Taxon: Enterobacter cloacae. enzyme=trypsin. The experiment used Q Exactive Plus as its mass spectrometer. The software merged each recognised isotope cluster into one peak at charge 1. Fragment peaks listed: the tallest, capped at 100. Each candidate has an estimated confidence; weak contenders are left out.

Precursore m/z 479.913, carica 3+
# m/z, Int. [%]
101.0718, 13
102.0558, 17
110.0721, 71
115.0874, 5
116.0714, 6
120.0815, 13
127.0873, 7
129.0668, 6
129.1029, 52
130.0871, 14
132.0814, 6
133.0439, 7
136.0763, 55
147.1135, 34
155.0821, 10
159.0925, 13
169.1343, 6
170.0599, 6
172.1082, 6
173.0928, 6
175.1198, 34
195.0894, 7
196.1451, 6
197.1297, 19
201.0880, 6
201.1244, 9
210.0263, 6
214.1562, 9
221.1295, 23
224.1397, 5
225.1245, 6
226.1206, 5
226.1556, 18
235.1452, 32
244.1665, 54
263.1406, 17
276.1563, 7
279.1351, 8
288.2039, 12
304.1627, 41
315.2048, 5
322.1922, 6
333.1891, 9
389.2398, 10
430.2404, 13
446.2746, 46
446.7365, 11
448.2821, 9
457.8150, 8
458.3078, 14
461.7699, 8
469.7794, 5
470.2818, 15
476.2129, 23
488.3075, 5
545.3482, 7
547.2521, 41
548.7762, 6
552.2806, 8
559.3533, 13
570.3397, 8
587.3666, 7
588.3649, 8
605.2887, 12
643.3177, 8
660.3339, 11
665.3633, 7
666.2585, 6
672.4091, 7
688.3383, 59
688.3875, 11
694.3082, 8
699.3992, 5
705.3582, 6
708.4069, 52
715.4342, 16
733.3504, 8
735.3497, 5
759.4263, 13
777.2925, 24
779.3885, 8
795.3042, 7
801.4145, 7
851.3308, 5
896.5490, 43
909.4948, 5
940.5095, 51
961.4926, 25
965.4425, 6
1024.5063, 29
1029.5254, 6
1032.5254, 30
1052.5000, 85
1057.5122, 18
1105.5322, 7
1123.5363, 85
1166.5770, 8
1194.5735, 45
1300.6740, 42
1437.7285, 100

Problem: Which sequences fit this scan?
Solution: HGADRIELC(+57.02)AAPK
Conf.: confident

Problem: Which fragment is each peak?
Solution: 102.0558 (imm(E)), 110.0721 (imm(H)), 129.1029 (y1-H2O), 130.0871 (y1-NH3), 133.0439 (imm(C(cam))), 147.1135 (y1), 195.0894 (b2), 226.1556 (y2-H2O), 244.1665 (y2), 315.2048 (y3), 446.7365 (b8++), 779.3885 (b7), 1024.5063 (a9), 1052.5000 (b9), 1105.5322 (b10-H2O), 1123.5363 (b10), 1166.5770 (a11), 1194.5735 (b11), 1300.6740 (y12), 1437.7285 (p)

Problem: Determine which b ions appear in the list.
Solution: b2, b7, b8, b9, b10 and b11.